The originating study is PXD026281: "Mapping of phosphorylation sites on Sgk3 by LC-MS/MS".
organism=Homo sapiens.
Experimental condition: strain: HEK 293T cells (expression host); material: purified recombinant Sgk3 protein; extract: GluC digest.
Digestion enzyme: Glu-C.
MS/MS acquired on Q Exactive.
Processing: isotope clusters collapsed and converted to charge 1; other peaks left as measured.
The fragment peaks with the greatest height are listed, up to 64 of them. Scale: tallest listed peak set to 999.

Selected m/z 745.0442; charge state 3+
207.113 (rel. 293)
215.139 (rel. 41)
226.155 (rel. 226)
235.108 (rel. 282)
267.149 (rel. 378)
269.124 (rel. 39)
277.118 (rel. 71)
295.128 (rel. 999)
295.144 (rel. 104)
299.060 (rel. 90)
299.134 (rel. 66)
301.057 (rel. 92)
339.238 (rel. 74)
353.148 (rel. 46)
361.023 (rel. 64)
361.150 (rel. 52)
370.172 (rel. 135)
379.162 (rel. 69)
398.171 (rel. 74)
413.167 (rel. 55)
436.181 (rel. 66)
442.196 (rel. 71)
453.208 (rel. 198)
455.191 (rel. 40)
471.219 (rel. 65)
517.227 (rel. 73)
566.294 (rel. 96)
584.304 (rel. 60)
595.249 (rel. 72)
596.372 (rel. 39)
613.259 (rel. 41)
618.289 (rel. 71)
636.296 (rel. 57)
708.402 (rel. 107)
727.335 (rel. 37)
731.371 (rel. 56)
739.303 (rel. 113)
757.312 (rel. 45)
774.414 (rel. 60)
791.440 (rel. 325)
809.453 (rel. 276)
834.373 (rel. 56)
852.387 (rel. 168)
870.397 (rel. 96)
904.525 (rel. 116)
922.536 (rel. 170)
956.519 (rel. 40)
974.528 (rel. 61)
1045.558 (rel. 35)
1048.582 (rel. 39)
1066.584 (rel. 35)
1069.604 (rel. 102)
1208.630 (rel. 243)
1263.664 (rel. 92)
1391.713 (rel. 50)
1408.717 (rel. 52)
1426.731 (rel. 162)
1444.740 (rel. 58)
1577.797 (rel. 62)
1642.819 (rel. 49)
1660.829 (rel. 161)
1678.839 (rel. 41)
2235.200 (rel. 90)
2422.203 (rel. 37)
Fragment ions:
- 207.11: a2
- 215.14: int TL
- 226.16: int PK
- 235.11: b2
- 267.15: int FF-CO
- 277.12: y2-H2O
- 295.13: y2
- 295.14: int FF
- 299.13: int PSN
- 339.24: int LPK
- 370.17: a3
- 379.16: int AYGS
- 398.17: b3
- 442.20: y3
- 455.19: b4
- 471.22: int PSNAT
- 584.30: int PSNATL
- 595.25: b6-H2O
- 613.26: b6
- 739.30: b8-H2O
- 757.31: b8
- 852.39: b9-H2O
- 870.40: b9
- 1208.63: b12
- 1577.80: b16
- 1660.83: b17-H2O
- 1678.84: b17
Putative IDs:
1) YAYGSAGSLPKIPSNATLFFE [0.99]
Monoisotopic mass: 2232.1103 Da; Mass error: +0.2 ppm; Bond coverage: 11 of 20; Protein match: Peptidyl-prolyl cis-trans isomerase FKBP5 (FKBP5, Q13451); Protein's organism: Homo sapiens; Precursor neutral mass: 2232.111 Da; Stretches of unproven order: Y1-A2, S5-A6, G7-S8, P10-I12, P13-A16, F20-E21